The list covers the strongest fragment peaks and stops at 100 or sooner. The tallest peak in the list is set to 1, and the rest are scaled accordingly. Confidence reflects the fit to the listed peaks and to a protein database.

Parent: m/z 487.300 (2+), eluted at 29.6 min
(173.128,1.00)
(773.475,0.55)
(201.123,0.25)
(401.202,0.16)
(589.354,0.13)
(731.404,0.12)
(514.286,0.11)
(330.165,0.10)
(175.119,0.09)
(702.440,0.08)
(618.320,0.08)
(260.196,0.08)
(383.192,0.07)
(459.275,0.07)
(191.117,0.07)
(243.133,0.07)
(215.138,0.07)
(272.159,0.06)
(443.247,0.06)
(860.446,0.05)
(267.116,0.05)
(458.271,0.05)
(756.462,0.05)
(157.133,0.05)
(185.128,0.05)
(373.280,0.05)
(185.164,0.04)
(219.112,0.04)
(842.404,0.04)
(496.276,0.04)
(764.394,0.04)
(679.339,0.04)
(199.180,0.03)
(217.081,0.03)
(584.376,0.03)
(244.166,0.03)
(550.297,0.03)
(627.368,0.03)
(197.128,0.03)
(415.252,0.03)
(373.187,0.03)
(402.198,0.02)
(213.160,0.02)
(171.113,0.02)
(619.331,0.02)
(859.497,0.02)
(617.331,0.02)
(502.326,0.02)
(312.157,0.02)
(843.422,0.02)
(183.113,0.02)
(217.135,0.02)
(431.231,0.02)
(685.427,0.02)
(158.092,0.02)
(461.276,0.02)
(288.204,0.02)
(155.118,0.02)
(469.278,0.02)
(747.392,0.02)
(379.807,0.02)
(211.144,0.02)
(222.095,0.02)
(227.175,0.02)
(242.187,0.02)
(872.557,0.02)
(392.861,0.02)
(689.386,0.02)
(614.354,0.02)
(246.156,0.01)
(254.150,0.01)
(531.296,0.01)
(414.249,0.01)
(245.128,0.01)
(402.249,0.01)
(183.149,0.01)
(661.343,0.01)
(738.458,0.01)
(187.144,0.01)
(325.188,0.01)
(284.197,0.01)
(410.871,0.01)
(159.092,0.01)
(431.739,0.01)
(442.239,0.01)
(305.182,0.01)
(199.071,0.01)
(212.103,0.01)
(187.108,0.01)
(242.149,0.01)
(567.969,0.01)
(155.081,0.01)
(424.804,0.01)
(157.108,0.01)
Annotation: 260.20 [y2+ +IK] | 373.28 [y3+ +I] | 502.33 [y4+ +E] | 589.35 [y5+ +S] | 702.44 [y6+ +I] | 773.48 [y7+ +A] | 201.12 [b2+ +TV] | 272.16 [b3+ +A] | 242.19 [y2-H2O+] | 183.11 [b2-H2O+] | 254.15 [b3-H2O+] | 173.13 [a2+] | 244.17 [a3+] | 157.13 [internal-AI-CO] | 171.11 [internal-VA] | 185.13 [internal-AI] | 199.07 [internal-SE-H2O] | 199.18 [internal-II-CO] | 215.14 [internal-EI-CO] | 217.08 [internal-SE] | 227.18 [internal-II] | 243.13 [internal-EI] | 284.20 [internal-VAI] | 312.16 [internal-ISE-H2O] | 330.17 [internal-ISE] | 401.20 [internal-AISE] | 443.25 [internal-ISEI]
First choice: TVAISEIIK
Confidence: 99%
Not ruled out: -
PTMs: none
Chemical formula: C44H80N10O14
Bond coverage: 6 of 8
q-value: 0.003
Protein match: Ribonuclease P protein subunit p25-like protein (LOC104232950, A0A1U7WX88)
Protein positions: 60-68
Neutral mass: 972.585 Da
Stretches of unproven order: T1-V2, I8-K9

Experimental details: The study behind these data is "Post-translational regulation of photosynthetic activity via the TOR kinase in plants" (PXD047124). Sample species: Nicotiana benthamiana. The protease here was trypsin. Instrument used: Q Exactive. Fragmentation used: HCD.